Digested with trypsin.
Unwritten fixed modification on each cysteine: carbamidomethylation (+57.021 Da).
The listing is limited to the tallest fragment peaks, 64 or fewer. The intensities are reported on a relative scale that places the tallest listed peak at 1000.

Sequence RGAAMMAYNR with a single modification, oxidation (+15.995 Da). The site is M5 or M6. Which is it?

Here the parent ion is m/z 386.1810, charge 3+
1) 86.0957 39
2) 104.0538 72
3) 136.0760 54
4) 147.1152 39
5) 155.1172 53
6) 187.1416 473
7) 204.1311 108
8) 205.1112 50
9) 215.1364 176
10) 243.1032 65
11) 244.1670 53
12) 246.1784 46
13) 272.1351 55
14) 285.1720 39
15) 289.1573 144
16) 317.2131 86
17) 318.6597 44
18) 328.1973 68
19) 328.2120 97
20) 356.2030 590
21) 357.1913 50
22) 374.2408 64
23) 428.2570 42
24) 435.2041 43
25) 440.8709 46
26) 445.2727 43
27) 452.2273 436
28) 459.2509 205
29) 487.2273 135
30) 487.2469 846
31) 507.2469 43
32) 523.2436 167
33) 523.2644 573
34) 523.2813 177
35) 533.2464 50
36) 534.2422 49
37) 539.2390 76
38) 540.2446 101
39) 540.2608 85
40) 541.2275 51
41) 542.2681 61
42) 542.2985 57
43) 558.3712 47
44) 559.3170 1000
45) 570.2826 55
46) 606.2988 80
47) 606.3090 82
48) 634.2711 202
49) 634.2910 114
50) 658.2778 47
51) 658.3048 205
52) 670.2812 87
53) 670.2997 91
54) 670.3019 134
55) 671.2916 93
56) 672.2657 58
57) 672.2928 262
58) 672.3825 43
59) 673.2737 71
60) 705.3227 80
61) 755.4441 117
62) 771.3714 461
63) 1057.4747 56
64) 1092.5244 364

The modification is located at M6, i.e. RGAAMM(ox)AYNR. The fragment evidence, b5 at 487.2469 and y5 at 670.2997, agrees with M6 but not with M5.

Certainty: 0.99
Assignments:
- b5, 487.2469
- b4, 356.2030
- y4, 523.2644
- y3, 452.2273
- a5, 459.2509
- b6, 634.2711
- y2, 289.1573
- a4, 328.2120
- y5, 670.2997
- y5-CH4SO, 606.2988
- b7, 705.3227
- immonium M, 104.0538
- b6-CH4SO, 570.2826
- y2-NH3, 272.1351
- immonium Y, 136.0760
- y3-NH3, 435.2041
- b3, 285.1720